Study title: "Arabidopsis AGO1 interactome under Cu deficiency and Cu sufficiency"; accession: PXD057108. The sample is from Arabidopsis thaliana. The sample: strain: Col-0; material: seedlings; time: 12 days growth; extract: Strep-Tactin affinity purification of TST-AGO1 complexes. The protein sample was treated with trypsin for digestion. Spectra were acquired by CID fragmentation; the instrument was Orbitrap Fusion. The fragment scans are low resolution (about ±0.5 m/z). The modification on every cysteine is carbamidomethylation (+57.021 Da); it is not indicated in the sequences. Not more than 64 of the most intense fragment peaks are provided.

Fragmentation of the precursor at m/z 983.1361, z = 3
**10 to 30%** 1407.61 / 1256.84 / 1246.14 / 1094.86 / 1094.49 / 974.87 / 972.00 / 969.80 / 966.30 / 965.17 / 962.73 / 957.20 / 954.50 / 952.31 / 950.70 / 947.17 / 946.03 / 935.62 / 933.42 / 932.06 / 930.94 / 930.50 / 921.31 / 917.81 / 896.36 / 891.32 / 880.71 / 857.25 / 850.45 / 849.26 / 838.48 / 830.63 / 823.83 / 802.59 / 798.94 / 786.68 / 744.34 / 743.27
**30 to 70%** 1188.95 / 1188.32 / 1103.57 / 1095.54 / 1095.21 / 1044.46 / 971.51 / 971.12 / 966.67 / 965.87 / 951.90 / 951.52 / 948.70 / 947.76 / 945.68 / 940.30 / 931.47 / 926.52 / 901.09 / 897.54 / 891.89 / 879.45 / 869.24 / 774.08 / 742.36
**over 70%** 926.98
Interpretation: LGSNSNGETSHSVIDVEASLAHPQGGGGNR - 90%
Modified residues: none | Formula: C119H191N41O47 | Theoretical neutral mass: 2946.3816 Da | Intensity explained: 20% | Measured neutral mass: 2946.386 Da | Stretches of unproven order: G2-N6, G7-E8, S10-A21, P23-R30
Annotation:
742.36: y8
743.27: y8 13C
879.45: y9
930.50: b10-NH3
933.42: y10-NH3
945.68: y29^3+
1044.46: y21^2+
1095.54: y22^2+
1103.57: b22^2+
1188.32: y24^2+